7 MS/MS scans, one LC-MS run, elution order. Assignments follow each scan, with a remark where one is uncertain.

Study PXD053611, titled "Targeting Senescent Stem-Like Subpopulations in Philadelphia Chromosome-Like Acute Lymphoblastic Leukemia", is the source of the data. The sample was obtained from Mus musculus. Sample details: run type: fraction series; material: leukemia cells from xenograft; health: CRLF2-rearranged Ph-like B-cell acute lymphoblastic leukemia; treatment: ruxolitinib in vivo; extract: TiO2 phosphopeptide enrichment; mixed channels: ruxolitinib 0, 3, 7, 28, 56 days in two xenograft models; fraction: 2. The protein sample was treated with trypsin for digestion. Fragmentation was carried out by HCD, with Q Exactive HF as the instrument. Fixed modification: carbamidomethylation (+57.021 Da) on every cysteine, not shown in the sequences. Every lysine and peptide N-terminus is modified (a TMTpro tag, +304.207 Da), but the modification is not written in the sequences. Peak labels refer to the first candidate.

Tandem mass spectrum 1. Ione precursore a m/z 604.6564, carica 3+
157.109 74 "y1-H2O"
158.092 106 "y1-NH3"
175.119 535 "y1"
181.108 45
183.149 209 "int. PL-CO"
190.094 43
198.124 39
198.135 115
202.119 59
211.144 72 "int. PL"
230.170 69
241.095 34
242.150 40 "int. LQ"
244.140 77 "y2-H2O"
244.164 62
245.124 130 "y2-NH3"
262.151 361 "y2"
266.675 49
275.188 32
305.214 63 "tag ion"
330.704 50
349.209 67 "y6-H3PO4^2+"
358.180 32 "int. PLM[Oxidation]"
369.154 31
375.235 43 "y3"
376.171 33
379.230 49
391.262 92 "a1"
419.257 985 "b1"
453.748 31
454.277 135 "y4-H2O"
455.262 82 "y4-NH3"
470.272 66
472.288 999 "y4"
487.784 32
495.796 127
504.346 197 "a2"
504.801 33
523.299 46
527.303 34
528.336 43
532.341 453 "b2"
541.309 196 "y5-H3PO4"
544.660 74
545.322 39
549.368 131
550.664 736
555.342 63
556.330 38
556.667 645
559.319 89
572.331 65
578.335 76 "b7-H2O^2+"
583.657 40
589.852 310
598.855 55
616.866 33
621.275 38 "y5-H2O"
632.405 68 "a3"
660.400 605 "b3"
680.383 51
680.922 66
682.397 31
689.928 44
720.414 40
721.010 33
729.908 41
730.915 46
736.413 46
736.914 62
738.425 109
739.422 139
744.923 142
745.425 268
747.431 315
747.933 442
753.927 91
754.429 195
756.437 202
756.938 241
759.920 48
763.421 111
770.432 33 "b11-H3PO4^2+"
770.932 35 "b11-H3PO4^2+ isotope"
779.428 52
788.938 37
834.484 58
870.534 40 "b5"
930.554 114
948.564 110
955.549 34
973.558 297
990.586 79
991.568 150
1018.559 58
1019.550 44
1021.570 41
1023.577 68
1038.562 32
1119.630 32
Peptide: NLQPLM[Oxidation]RS[Phospho]PISR
Confidence: almost certain
Molecular formula: C68[13C]7H132N21[15N]2O24PS
Bond coverage: 8 of 11
Species: Mus musculus

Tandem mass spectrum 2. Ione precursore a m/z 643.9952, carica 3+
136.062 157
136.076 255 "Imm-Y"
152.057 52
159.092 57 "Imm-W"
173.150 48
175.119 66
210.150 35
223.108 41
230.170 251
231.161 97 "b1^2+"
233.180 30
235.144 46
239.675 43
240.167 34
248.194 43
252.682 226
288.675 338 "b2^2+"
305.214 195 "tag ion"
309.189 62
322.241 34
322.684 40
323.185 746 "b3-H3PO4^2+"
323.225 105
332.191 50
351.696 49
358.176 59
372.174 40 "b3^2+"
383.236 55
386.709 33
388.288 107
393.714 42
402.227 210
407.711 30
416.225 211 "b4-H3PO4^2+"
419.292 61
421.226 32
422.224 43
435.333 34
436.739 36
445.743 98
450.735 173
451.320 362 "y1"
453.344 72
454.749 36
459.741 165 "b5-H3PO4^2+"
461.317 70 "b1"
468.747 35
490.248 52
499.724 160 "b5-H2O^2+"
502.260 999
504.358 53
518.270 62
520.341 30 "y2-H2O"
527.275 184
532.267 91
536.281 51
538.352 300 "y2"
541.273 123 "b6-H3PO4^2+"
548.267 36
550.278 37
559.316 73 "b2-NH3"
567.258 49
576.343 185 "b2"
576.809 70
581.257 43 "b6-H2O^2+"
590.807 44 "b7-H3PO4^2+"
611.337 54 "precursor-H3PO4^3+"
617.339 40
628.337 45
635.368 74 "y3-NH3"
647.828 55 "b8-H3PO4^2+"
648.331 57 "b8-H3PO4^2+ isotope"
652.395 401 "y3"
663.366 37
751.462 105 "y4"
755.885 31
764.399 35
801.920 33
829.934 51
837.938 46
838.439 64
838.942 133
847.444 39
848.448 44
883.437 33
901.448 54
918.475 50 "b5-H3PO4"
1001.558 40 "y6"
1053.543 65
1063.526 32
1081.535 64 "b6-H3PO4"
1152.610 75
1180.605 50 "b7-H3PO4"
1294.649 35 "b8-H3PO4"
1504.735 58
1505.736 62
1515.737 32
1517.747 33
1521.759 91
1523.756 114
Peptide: RDS[Phospho]WSYVNSK
Confidence: almost certain
Molecular formula: C70[13C]14H131N18[15N]4O27P
Bond coverage: 8 of 9
Species: Mus musculus

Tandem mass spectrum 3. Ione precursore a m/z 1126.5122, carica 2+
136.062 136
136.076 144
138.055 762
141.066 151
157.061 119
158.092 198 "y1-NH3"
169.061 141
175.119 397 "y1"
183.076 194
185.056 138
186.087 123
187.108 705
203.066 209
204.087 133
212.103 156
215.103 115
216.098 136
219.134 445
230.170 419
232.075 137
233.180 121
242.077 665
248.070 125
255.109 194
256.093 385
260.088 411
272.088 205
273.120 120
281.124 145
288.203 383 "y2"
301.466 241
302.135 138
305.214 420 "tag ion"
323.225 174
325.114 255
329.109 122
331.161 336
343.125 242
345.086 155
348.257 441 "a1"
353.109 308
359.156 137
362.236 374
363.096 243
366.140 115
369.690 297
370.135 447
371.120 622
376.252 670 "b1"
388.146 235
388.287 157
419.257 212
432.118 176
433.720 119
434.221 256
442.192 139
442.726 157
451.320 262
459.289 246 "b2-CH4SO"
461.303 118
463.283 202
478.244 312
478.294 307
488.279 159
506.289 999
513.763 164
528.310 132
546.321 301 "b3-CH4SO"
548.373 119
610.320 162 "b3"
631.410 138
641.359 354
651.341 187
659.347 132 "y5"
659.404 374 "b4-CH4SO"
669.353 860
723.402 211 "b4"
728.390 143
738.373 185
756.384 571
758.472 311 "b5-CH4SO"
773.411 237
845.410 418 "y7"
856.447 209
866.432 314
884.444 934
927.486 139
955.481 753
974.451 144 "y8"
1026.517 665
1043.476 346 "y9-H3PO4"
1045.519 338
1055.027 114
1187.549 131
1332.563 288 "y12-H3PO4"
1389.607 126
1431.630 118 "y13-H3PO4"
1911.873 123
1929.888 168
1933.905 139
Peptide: AM[Oxidation]SLVSSDS[Phospho]EGEQNELR
Confidence: more likely than not
Lower-ranked matches: AM[Oxidation]SLVS[Phospho]SDSEGEQNELR - less likely
Species: Mus musculus

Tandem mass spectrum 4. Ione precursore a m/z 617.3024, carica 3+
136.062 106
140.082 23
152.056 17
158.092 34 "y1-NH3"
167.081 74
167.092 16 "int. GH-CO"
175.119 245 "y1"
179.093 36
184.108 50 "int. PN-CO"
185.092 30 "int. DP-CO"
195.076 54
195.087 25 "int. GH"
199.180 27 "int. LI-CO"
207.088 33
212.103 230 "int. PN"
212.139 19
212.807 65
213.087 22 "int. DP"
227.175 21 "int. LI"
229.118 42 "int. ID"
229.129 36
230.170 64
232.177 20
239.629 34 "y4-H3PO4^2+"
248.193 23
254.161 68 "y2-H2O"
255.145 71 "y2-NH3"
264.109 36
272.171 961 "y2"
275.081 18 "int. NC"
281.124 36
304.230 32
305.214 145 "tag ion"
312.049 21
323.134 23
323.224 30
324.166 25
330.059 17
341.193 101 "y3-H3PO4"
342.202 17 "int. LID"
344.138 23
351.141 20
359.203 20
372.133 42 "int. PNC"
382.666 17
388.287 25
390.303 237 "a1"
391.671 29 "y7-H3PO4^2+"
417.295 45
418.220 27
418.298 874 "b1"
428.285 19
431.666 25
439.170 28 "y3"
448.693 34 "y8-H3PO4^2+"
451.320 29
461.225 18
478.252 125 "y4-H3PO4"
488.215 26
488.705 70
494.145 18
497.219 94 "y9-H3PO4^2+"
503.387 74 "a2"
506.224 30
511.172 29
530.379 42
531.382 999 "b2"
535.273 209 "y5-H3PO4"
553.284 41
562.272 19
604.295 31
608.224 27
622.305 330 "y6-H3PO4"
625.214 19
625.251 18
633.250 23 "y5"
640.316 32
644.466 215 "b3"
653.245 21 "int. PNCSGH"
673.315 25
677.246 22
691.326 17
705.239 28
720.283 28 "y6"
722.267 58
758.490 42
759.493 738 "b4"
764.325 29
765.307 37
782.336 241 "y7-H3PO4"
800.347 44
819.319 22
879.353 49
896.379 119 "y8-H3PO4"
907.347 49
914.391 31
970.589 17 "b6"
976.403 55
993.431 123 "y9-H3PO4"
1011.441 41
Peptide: LLIDPNCSGHS[Phospho]PR
Confidence: almost certain
Molecular formula: C69[13C]7H126N21[15N]2O26PS
Bond coverage: 10 of 12
Species: Mus musculus

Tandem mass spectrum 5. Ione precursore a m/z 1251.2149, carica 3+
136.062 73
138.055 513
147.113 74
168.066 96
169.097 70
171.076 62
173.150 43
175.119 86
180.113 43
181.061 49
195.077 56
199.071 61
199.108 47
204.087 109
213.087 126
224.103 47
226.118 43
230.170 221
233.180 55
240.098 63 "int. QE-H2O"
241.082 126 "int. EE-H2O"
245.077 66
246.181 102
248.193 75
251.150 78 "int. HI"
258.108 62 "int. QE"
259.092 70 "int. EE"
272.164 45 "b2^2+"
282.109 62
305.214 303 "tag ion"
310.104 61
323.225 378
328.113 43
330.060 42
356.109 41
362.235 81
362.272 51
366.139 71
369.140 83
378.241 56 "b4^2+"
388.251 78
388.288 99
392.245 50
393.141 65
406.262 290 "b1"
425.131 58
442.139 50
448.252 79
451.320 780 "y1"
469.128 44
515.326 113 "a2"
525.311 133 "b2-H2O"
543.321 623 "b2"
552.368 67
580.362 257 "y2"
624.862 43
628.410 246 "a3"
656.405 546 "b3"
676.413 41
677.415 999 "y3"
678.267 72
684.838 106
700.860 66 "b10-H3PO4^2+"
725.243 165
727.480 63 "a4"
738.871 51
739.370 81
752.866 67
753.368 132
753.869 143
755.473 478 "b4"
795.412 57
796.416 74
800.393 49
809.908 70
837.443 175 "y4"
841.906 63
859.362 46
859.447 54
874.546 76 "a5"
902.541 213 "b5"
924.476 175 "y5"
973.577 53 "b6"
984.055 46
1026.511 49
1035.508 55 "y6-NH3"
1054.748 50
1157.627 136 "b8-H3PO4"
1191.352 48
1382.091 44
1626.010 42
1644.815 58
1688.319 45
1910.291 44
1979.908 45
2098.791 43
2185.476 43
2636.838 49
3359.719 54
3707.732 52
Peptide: THIVFAS[Phospho]DNES[Phospho]ETEETSTQEQSCPEK
Confidence: less likely
Lower-ranked matches: THIVFAS[Phospho]DNESETEETS[Phospho]TQEQSCPEK - less likely; THIVFAS[Phospho]DNESET[Phospho]EETSTQEQSCPEK - less likely; THIVFAS[Phospho]DNESETEET[Phospho]STQEQSCPEK - less likely

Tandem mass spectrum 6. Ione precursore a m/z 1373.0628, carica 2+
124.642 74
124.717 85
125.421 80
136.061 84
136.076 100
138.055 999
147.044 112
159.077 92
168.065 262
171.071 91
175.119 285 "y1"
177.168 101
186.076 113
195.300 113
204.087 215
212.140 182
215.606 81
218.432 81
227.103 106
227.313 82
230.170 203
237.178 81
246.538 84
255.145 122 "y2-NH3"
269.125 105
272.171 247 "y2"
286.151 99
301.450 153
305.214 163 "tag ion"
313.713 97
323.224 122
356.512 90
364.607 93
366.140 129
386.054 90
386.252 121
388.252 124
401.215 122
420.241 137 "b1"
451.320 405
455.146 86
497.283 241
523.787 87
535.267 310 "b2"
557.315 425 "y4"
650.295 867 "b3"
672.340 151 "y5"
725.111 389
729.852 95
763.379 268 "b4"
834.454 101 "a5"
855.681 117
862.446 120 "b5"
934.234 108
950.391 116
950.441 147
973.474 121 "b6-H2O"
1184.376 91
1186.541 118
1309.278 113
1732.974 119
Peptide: DDDLVEFS[Phospho]DLES[Phospho]EDDERPR
Confidence: almost certain
Molecular formula: C101[13C]7H168N26[15N]2O51P2
Bond coverage: 9 of 18
Species: Mus musculus

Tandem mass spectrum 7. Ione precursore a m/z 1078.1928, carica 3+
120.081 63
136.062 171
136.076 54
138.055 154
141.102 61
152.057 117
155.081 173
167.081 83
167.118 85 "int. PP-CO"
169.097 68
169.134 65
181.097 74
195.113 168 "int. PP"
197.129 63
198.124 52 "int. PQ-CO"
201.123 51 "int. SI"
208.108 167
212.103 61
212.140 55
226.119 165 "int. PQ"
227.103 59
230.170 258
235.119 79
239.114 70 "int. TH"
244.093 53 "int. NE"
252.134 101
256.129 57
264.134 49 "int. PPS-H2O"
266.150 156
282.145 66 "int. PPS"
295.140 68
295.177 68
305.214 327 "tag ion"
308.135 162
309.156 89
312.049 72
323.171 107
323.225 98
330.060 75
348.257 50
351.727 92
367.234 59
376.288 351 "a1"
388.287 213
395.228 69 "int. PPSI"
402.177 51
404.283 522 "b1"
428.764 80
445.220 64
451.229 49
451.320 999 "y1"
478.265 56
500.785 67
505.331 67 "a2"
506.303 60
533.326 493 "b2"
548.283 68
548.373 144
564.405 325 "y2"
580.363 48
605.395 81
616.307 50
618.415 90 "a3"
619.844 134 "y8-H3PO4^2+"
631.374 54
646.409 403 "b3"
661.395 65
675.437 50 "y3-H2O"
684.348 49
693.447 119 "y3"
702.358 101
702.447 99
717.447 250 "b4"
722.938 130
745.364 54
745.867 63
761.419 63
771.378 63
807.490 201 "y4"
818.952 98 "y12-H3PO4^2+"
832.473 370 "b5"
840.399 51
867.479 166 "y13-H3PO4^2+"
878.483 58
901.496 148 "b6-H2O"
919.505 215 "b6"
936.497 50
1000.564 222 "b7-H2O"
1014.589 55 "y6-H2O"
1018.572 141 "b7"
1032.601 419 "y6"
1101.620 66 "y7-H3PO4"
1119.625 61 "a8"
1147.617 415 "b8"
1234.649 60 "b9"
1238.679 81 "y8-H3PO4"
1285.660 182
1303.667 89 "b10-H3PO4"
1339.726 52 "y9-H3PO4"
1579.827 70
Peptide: VELADSVESS[Phospho]PPSITHS[Phospho]PQNELK
Confidence: highly likely
Molecular formula: C121[13C]14H222N30[15N]4O52P2
Bond coverage: 14 of 22
Species: Mus musculus